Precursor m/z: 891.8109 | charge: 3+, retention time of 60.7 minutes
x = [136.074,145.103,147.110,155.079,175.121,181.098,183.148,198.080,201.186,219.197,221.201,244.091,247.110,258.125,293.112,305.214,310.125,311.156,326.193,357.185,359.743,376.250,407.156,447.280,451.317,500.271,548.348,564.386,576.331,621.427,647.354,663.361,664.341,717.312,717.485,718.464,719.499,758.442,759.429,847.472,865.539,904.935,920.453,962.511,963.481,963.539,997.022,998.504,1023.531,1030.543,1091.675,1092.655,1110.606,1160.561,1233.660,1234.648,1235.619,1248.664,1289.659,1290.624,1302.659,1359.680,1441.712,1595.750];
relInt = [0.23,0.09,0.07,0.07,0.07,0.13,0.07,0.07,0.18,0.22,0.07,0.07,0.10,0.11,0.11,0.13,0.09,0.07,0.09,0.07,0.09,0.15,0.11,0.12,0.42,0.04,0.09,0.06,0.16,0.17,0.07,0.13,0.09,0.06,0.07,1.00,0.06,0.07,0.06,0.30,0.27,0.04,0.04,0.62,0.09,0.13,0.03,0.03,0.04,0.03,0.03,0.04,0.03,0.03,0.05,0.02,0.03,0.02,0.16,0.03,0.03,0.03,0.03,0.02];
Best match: (+304.21)-AAESLADPTEYENLFPGLK(+304.21), probability 0.99
Modified residues: an iTRAQ 8-plex tag on the N-terminus and an iTRAQ 8-plex tag on K19 | Molecular formula: C107[13C]14H189N27[15N]2O38 | Monoisotopic mass: 2672.4159 Da | Error: -1.9 ppm | Intensity explained: 60% | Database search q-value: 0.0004 | Source protein: Coatomer subunit beta' (COPB2, P35606) | Protein positions: 784-802 | Species: Homo sapiens | Neutral mass: 2672.411 Da | Order taken from the database: L5-A6, P8-E10, Y11-E12, N13-L14, G17-L18
Marked peaks:
| m/z | ion |
|---|---|
| 136.074 | imm. Y |
| 244.091 | int(EN) |
| 293.112 | int(EY) |
| 305.214 | whole tag |
| 359.743 | y4^2+ |
| 376.250 | b1 |
| 407.156 | int(YEN) |
| 447.280 | b2 |
| 451.317 | y1 |
| 576.331 | b3 |
| 621.427 | y3 |
| 663.361 | b4 |
| 718.464 | y4 |
| 758.442 | b5-18 |
| 847.472 | b6 |
| 865.539 | y5 |
| 962.511 | b7 |
| 997.022 | y15-18^2+ |
| 1092.655 | y7 |
| 1289.659 | b10 |

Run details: The specimen is from Homo sapiens. The sample: strain: Calu-3; material: cells. Enzyme used for proteolysis: trypsin. The spectra were recorded on TripleTOF 5600.